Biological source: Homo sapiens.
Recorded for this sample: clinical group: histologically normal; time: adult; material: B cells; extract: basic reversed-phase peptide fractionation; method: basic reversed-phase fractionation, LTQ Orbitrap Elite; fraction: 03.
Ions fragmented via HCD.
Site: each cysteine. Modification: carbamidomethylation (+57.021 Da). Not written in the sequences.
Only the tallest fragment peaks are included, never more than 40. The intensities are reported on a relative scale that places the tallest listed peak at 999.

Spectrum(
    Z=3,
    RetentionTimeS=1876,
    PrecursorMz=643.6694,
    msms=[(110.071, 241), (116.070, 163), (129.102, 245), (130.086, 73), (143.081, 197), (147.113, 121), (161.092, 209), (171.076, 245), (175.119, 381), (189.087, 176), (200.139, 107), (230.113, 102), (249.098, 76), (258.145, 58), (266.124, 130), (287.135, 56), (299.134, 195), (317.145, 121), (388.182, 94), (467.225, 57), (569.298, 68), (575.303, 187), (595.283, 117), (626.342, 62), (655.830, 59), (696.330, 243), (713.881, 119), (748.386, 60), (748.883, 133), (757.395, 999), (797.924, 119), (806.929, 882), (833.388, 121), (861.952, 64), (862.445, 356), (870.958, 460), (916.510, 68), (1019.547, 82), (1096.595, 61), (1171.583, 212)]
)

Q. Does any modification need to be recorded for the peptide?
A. None.

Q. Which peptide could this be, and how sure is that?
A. STQVSVRPLQHTQYER [secure, 99%]

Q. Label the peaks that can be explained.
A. 757.395 is y12(2+) | 806.929 is y13(2+) | 870.958 is y14(2+) | 175.119 is y1 | 862.445 is y14-NH3(2+) | 171.076 is b2-H2O | 696.330 is y5 | 110.071 is immonium H | 1171.583 is y9 | 161.092 is a2 | 299.134 is b3-H2O | 189.087 is b2 | 748.883 is y12-NH3(2+) | 266.124 is int QH | 833.388 is y6 | 317.145 is b3 | 713.881 is y11(2+) | 797.924 is y13-H2O(2+) | 595.283 is y4 | 230.113 is int TQ | 861.952 is y14-H2O(2+) | 748.386 is y12-H2O(2+) | 655.830 is y10-NH3(2+) | 467.225 is y3 | 287.135 is y2-NH3

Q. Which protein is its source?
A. Dolichyl-diphosphooligosaccharide--protein glycosyltransferase 48 kDa subunit (DDOST, P39656), residues 405 to 420.

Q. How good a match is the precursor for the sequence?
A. Calculated m/z: 643.6694; error: 0.0 ppm.

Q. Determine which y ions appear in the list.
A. y1, y3, y4, y5, y6, y9, y11, y12, y13 and y14.

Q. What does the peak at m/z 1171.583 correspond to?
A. The peak at m/z 1171.583 is the ion y9, which here means the last 9 residues (PLQHTQYER), charge 1+.